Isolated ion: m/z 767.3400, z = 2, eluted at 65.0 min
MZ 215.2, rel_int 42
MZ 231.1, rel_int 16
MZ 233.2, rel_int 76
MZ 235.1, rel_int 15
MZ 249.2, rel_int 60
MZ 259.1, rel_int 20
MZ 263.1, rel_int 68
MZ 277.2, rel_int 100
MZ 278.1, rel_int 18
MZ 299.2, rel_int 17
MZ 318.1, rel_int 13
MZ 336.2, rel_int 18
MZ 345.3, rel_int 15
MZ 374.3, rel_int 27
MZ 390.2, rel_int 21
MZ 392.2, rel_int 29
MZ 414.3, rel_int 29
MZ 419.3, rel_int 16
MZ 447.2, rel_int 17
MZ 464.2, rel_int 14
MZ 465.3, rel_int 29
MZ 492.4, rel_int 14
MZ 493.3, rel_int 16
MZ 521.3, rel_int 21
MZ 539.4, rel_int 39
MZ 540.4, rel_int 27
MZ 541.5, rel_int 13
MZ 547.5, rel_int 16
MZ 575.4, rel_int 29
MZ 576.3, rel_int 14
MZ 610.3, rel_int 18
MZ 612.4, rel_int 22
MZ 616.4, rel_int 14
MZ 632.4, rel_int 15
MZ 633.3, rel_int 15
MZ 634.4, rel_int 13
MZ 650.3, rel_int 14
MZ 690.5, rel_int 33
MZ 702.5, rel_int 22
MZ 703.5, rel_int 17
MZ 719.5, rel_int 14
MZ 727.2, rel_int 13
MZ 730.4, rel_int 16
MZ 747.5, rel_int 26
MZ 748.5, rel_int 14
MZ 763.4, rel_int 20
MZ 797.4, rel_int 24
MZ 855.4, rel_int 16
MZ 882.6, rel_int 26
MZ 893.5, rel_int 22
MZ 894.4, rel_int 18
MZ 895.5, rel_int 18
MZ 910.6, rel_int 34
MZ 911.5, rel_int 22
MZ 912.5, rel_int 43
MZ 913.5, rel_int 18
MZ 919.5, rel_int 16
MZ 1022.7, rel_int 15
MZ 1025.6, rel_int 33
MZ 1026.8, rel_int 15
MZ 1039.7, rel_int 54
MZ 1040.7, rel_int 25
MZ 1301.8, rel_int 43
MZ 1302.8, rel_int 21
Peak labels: 233.2 y2, 277.2 b2, 390.2 b3, 447.2 b4, 575.4 b5, 690.5 b6, 747.5 b7, 910.6 b8, 1039.7 b9, 1301.8 b11, 215.2 y2-H2O, 730.4 b7-NH3, 893.5 b8-NH3, 249.2 a2, 419.3 a4, 547.5 a5, 576.3 b5 iso1, 748.5 b7 iso1, 911.5 b8 iso1, 1040.7 b9 iso1, 1302.8 b11 iso1
Putative peptide: YLIGQDGYEFDVD - 99%
Molecular formula: C70H96N14O25; Monoisotopic mass: 1532.6671 Da; Mass error: -1.1 ppm; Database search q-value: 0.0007; Precursor neutral mass: 1532.665 Da; Termini: one end was not made by the enzyme; Order taken from the database: Y1-L2, F10-D11, V12-D13

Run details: This one is from Arabidopsis thaliana. Recorded for this sample: genotype: DCS4 overexpression (Flag tag); treatment: immunoprecipitation bait DCS4 (Flag tag). The proteins had been digested by trypsin. Instrument: Orbitrap Fusion (fragmentation by HCD). Fragment tolerance: 0.5 m/z.